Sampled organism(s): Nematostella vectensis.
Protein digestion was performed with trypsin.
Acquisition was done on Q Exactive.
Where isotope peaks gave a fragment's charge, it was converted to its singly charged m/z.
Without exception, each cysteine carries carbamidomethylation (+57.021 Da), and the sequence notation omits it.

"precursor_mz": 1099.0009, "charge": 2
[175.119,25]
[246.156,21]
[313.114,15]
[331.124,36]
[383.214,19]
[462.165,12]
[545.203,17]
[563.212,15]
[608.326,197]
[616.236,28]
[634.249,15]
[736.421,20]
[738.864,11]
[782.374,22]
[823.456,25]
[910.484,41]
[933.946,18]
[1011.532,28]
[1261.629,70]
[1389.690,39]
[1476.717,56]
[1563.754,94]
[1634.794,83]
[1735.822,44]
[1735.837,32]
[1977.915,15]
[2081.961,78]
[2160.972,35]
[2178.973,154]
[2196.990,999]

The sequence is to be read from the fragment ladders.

The precursor ion at m/z 1099.0009 carries charge 2+, so its neutral mass is 2195.987 Da.

y ions read from the C-terminal end; the starting point is water plus a proton (19.018):
y1 175.119: +156.101 = R
y2 246.156: +71.037 = A
y3 383.214: +137.058 = H
y5 608.326: +225.112 = a gap (could be P + Q, in either order)
y6 736.421: +128.095 = K
y7 823.456: +87.035 = S
y8 910.484: +87.028 = S
y9 1011.532: +101.048 = T
y11 1261.629: +250.097 = a gap (could be S + Y, in either order)
y12 1389.690: +128.061 = Q
y13 1476.717: +87.027 = S
y14 1563.754: +87.037 = S
y15 1634.794: +71.040 = A
y16 1735.837: +101.043 = T
y(n) 2081.961: +346.124 = a gap (could be C(+57.02) + W, in either order)
Mass difference, last y ion to MH+: 115.03 = D

b ladder, starting at 1.007 for a proton, read from the N-terminus:
b(n) 331.124: +330.117 = a gap that this step does not resolve
b(n) 462.165: +131.041 = M
b(n) 563.212: +101.047 = T
b(n) 634.249: +71.037 = A

Given the precursor mass, the b ion at 331.124 and the y ion at 2081.961 break bonds that are 215.08 apart: a gap (could be N + T, or Q + S, in either order)

These singly charged ions give only part of the sequence: D[gap 215.08]MTASSQ[gap 250.097]TSSK[gap 225.112]HAR.

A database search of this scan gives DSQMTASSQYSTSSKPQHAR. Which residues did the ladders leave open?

215.08 = SQ (calculated 215.091)
250.097 = YS (calculated 250.095)
225.112 = PQ (calculated 225.111)
Peptide mass: 2195.987 Da (calculated).

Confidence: 0.99
Fragment ions: 175.12 y1, 246.16 y2, 313.11 b3-H2O, 331.12 b3, 383.21 y3, 462.17 b4, 545.20 b5-H2O, 563.21 b5, 608.33 y5, 616.24 b6-H2O, 634.25 b6, 736.42 y6, 738.86 y13 2+, 782.37 y14 2+, 823.46 y7, 910.48 y8, 933.95 y17 2+, 1011.53 y9, 1261.63 y11, 1389.69 y12, 1476.72 y13, 1563.75 y14, 1634.79 y15, 1735.84 y16, 1977.92 y18-NH3, 2081.96 y19, 2196.99 parent